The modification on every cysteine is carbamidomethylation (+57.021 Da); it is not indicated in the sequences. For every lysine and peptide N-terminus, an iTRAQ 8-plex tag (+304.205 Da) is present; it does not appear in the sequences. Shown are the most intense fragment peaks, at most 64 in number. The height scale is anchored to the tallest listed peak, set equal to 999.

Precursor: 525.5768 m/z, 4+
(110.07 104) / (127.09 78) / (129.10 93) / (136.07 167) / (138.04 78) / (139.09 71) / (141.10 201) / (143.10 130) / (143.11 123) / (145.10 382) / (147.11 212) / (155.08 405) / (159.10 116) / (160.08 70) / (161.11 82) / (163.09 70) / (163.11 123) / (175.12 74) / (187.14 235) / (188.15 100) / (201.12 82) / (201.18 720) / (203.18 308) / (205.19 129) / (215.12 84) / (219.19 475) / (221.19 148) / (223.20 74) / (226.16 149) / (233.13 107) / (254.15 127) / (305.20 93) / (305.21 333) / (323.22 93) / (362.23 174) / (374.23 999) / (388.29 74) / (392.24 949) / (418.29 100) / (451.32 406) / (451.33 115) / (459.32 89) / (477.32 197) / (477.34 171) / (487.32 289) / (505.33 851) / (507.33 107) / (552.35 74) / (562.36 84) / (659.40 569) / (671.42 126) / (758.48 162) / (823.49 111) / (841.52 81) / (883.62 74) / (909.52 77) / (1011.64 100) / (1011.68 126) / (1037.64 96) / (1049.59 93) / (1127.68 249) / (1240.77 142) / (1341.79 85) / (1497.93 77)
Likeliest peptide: SLPGVTIDEKK
Estimated confidence: very strong
Formula: C73[13C]21H163N22[15N]3O27
Calculated mass: 2098.2766 Da
Bonds covered: 9 of 10
Observed mass: 2098.278 Da
Residues whose order the peaks leave open: D8-E9
Annotation:
254.15,PGV internal
392.24,b1
451.32,y1
487.32,b2-H2O
505.33,b2
659.40,b4
671.42,y6^2
758.48,b5
841.52,b6-H2O
883.62,y2
1127.68,y4
1240.77,y5
1497.93,y8

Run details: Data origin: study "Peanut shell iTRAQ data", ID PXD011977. Biological source: Arachis hypogaea. Recorded for this sample: run type: fraction series; material: shell; extract: high-pH reversed-phase peptide fraction; itraq channels: mixed treatment conditions. Protease used: trypsin. Spectrometer: TripleTOF 5600.